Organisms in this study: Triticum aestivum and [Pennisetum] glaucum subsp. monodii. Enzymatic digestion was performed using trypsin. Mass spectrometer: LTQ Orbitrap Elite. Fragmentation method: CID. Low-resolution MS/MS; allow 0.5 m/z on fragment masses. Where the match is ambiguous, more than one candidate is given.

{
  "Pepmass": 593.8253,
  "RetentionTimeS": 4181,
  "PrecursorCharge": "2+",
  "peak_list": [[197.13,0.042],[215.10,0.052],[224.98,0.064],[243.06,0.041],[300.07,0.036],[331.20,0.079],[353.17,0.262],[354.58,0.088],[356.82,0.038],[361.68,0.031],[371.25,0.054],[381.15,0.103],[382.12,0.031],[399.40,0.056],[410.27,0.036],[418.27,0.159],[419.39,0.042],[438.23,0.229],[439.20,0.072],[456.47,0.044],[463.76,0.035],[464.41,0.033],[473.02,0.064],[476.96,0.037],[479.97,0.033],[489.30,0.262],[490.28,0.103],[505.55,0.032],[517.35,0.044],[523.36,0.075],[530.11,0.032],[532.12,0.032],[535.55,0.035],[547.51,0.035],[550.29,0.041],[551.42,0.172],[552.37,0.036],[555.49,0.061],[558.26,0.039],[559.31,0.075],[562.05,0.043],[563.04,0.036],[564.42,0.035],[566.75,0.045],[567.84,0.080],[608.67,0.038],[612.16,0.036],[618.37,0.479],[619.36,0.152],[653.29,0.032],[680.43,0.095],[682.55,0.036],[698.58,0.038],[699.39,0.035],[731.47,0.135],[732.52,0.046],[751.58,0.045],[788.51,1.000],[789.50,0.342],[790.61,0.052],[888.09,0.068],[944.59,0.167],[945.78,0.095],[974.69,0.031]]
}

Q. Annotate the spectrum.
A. 331.20 -> y3 +GVR | 418.27 -> y4 +S | 489.30 -> y5 +A | 618.37 -> y6 +E | 731.47 -> y7 +L | 788.51 -> y8 +G | 944.59 -> y10 +GV | 399.40 -> b4 | 381.15 -> b4-H2O | 438.23 -> b5-H2O | 551.42 -> b6-H2O | 680.43 -> b7-H2O | 215.10 -> a2 | 371.25 -> a4 | 382.12 -> b4-H2O 13C | 419.39 -> y4 13C | 439.20 -> b5-H2O 13C | 490.28 -> y5 13C | 552.37 -> b6-H2O 13C | 619.36 -> y6 13C | 732.52 -> y7 13C | 789.50 -> y8 13C | 945.78 -> y10 13C

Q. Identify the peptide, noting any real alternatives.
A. EIGVGLEASGVR
Probability: 99%